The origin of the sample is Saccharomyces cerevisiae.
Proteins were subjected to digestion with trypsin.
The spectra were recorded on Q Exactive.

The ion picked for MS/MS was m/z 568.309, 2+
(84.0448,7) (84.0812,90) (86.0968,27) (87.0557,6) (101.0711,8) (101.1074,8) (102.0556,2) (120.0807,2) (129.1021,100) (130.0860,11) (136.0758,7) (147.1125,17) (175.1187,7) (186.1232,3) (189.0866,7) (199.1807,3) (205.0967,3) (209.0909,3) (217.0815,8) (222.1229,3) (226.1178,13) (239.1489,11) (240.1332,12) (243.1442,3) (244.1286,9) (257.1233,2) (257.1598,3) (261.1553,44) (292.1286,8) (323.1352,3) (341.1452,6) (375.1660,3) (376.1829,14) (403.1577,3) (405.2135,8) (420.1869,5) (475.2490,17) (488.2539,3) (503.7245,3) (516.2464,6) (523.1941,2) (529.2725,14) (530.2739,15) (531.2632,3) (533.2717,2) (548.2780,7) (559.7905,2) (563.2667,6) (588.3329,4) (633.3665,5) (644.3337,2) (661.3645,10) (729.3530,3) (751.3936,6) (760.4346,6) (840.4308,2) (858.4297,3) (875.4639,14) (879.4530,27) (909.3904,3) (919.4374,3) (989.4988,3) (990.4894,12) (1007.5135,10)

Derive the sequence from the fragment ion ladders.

Precursor: m/z 568.309; charge: 2+; neutral mass: 1134.603 Da.

Start at 19.018 (water plus a proton) and follow the y series from the C-terminus:
y1 147.1125: +128.0947 = K
y2 261.1553: +114.0428 = N
y3 376.1829: +115.0276 = D
y4 475.2490: +99.0661 = V
y5 588.3329: +113.0839 = L/I
y6 751.3936: +163.0607 = Y
y? 879.4530: +128.0594 = possibly Q, or A + G
y? 1007.5135: +128.0605 = Q
What remains between the final y ion and the whole peptide (MH+)? 128.10 = K

b ions in order from the N-terminus, measured from a proton (1.007):
b2 257.1598: +256.1525 = possibly K + Q
b? 548.2780: +291.1182 = possibly Q + Y
b? 661.3645: +113.0865 = L/I
b? 760.4346: +99.0701 = V
b? 875.4639: +115.0293 = D
b? 989.4988: +114.0349 = N
Between the last b ion and the whole peptide (MH+ - H2O): 128.10 = K

Together the steps give KQ<gap 128.0594>YLVDNK, with each open stretch written as its mass. I and L are not distinguished.

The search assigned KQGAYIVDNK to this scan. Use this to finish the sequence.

128.0594 Da is GA, whose residues add up to 128.059.
The peptide's calculated mass is 1134.603 Da.

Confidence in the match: very strong, 99%
Peak labels: [(147.1125, "y1"), (261.1553, "y2"), (376.1829, "y3"), (475.2490, "y4"), (588.3329, "y5"), (751.3936, "y6"), (879.4530, "y8"), (1007.5135, "y9"), (257.1598, "b2"), (548.2780, "b5"), (661.3645, "b6"), (760.4346, "b7"), (875.4639, "b8"), (989.4988, "b9"), (129.1021, "y1-H2O"), (130.0860, "y1-NH3"), (243.1442, "y2-H2O"), (244.1286, "y2-NH3"), (990.4894, "y9-NH3"), (239.1489, "b2-H2O"), (240.1332, "b2-NH3"), (530.2739, "b5-H2O"), (644.3337, "b6-NH3"), (858.4297, "b8-NH3"), (101.1074, "a1"), (633.3665, "a6"), (559.7905, "p-NH3^2+"), (257.1233, "internal-QGA"), (292.1286, "internal-GAY"), (405.2135, "internal-GAYI"), (420.1869, "internal-QGAY"), (84.0448, "immonium Q-NH3"), (84.0812, "immonium K-NH3"), (86.0968, "immonium L/I"), (87.0557, "immonium N"), (101.0711, "immonium Q"), (136.0758, "immonium Y")]